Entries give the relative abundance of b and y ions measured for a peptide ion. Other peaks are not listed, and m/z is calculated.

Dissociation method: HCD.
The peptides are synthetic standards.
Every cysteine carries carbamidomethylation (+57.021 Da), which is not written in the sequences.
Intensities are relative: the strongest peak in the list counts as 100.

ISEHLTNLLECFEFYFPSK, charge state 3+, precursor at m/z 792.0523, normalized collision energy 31
147.113 ; intensité 12 = y1
201.123 ; intensité 11 = b2
234.145 ; intensité 16 = y2
331.198 ; intensité 100 = y3
398.203 ; intensité 7 = b7^2+
454.745 ; intensité 14 = b8^2+
478.266 ; intensité 45 = y4
511.287 ; intensité 11 = b9^2+
575.809 ; intensité 9 = b10^2+
580.309 ; intensité 8 = b5
641.329 ; intensité 28 = y5
788.398 ; intensité 40 = y6
795.400 ; intensité 53 = b7
908.484 ; intensité 88 = b8
917.440 ; intensité 45 = y7
1021.568 ; intensité 24 = b9
1064.509 ; intensité 24 = y8
1150.610 ; intensité 29 = b10
1224.539 ; intensité 23 = y9
1353.582 ; intensité 28 = y10

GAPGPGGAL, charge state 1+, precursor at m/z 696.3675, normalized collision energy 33
129.066 ; intensité 1 = b2
132.102 ; intensité 1 = y1
203.139 ; intensité 1 = y2
226.119 ; intensité 1 = b3
260.160 ; intensité 1 = y3
283.140 ; intensité 9 = b4
317.182 ; intensité 1 = y4
380.193 ; intensité 1 = b5
414.235 ; intensité 31 = y5
437.214 ; intensité 16 = b6
471.256 ; intensité 10 = y6
494.236 ; intensité 2 = b7
565.273 ; intensité 3 = b8
568.309 ; intensité 100 = y7
639.346 ; intensité 1 = y8

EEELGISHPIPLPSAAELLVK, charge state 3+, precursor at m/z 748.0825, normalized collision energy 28
147.113 ; intensité 5 = y1
246.181 ; intensité 4 = y2
259.092 ; intensité 15 = b2
359.265 ; intensité 2 = y3
388.135 ; intensité 14 = b3
464.279 ; intensité 100 = y9^2+
472.349 ; intensité 3 = y4
501.219 ; intensité 2 = b4
553.280 ; intensité 3 = b10^2+
558.241 ; intensité 2 = b5
601.392 ; intensité 3 = y5
601.806 ; intensité 6 = b11^2+
658.348 ; intensité 2 = b12^2+
672.429 ; intensité 6 = y6
674.416 ; intensité 2 = y13^2+
742.945 ; intensité 2 = y14^2+
743.466 ; intensité 11 = y7
786.461 ; intensité 14 = y15^2+
830.498 ; intensité 16 = y8
843.003 ; intensité 7 = y16^2+
871.514 ; intensité 56 = y17^2+
895.416 ; intensité 3 = b8
927.551 ; intensité 88 = y9
928.056 ; intensité 20 = y18^2+
992.578 ; intensité 26 = y19^2+
1040.635 ; intensité 4 = y10
1105.552 ; intensité 11 = b10
1137.688 ; intensité 21 = y11
1315.689 ; intensité 10 = b12
1347.825 ; intensité 9 = y13

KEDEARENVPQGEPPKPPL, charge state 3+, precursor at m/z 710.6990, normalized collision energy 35
132.102 ; intensité 1 = y1
229.155 ; intensité 58 = y2
258.145 ; intensité 1 = b2
324.708 ; intensité 3 = y6^2+
326.207 ; intensité 100 = y3
373.172 ; intensité 1 = b3
454.302 ; intensité 2 = y4
486.723 ; intensité 7 = b8^2+
502.214 ; intensité 1 = b4
530.295 ; intensité 2 = y10^2+
536.257 ; intensité 8 = b9^2+
551.355 ; intensité 1 = y5
573.251 ; intensité 1 = b5
584.783 ; intensité 4 = b10^2+
648.408 ; intensité 25 = y6
648.813 ; intensité 3 = b11^2+
677.323 ; intensité 3 = b12^2+
729.353 ; intensité 1 = b6
741.845 ; intensité 6 = b13^2+
790.371 ; intensité 2 = b14^2+
834.472 ; intensité 2 = y8
858.395 ; intensité 2 = b7
902.945 ; intensité 1 = b16^2+
972.438 ; intensité 8 = b8
1059.583 ; intensité 3 = y10
1071.506 ; intensité 11 = b9
1168.559 ; intensité 1 = b10
1296.618 ; intensité 1 = b11
1353.639 ; intensité 1 = b12
1482.682 ; intensité 4 = b13

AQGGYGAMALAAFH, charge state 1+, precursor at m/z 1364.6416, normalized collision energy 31
156.077 ; intensité 100 = y1
303.145 ; intensité 63 = y2
374.182 ; intensité 61 = y3
445.219 ; intensité 74 = y4
558.303 ; intensité 44 = y5
629.341 ; intensité 37 = y6
807.345 ; intensité 41 = b9
920.429 ; intensité 35 = b10

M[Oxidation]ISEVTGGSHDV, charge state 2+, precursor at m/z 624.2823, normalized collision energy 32
261.127 ; intensité 55 = b2
348.159 ; intensité 20 = b3
370.172 ; intensité 36 = y3
457.204 ; intensité 12 = y4
477.201 ; intensité 11 = b4
508.229 ; intensité 1 = b10^2+
514.226 ; intensité 12 = y5
565.743 ; intensité 1 = b11^2+
571.247 ; intensité 40 = y6
576.270 ; intensité 3 = b5
672.295 ; intensité 67 = y7
677.317 ; intensité 1 = b6
771.363 ; intensité 34 = y8
878.392 ; intensité 1 = b9
900.406 ; intensité 21 = y9
987.438 ; intensité 100 = y10
1100.522 ; intensité 8 = y11

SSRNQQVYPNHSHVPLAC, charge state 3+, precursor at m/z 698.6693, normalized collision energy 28
179.048 ; intensité 75 = y1
250.086 ; intensité 56 = y2
287.141 ; intensité 4 = b5^2+
351.170 ; intensité 11 = b6^2+
400.704 ; intensité 7 = b7^2+
460.222 ; intensité 56 = y4
566.272 ; intensité 5 = y10^2+
647.803 ; intensité 5 = y11^2+
696.350 ; intensité 5 = y6
699.829 ; intensité 9 = b12^2+
701.333 ; intensité 10 = b6
768.359 ; intensité 64 = b13^2+
800.401 ; intensité 25 = b7
817.893 ; intensité 100 = b14^2+
922.961 ; intensité 22 = b16^2+
958.480 ; intensité 17 = b17^2+
963.464 ; intensité 27 = b8
1131.536 ; intensité 13 = y10

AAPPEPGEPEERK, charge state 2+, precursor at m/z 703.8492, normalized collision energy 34
143.081 ; intensité 1 = b2
147.113 ; intensité 1 = y1
240.134 ; intensité 2 = b3
303.214 ; intensité 3 = y2
422.712 ; intensité 1 = y7^2+
432.257 ; intensité 6 = y3
466.230 ; intensité 1 = b5
471.238 ; intensité 19 = y8^2+
535.759 ; intensité 1 = y9^2+
584.286 ; intensité 9 = y10^2+
632.812 ; intensité 100 = y11^2+
658.352 ; intensité 13 = y5
787.394 ; intensité 1 = y6
844.416 ; intensité 3 = y7
941.469 ; intensité 37 = y8
1070.511 ; intensité 4 = y9
1167.564 ; intensité 20 = y10
1264.617 ; intensité 2 = y11